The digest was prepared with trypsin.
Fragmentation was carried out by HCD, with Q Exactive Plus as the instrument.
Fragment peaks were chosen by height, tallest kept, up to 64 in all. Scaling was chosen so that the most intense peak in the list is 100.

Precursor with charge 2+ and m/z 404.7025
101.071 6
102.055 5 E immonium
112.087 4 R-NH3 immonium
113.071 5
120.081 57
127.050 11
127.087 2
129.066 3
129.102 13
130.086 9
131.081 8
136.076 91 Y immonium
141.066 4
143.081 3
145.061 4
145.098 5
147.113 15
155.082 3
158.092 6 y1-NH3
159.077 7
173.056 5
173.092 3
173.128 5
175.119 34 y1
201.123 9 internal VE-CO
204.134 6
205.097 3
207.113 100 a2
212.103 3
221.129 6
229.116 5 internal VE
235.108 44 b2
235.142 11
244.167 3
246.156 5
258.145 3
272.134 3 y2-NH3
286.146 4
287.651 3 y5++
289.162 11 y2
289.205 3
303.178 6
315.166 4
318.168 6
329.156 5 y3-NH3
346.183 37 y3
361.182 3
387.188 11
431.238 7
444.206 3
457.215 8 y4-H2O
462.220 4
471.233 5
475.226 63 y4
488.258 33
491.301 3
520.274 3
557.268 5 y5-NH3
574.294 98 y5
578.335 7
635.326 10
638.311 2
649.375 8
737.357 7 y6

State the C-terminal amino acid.
Residue: arginine (R).

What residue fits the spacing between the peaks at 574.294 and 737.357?
Gap of 163.063 observed, consistent with residue mass 163.063 for tyrosine (Y).

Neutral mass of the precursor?
(m/z − 1.00728) × 2 = 807.390 Da.

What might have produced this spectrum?
AYVEGNR
Reliability: very strong, 99%
Lower-ranked matches: none found

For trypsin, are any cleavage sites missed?
It has none.

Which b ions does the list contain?
b2.

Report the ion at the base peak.
Identity of m/z 207.113: a2 - the first 2 residues (AY), charge 1+, minus CO.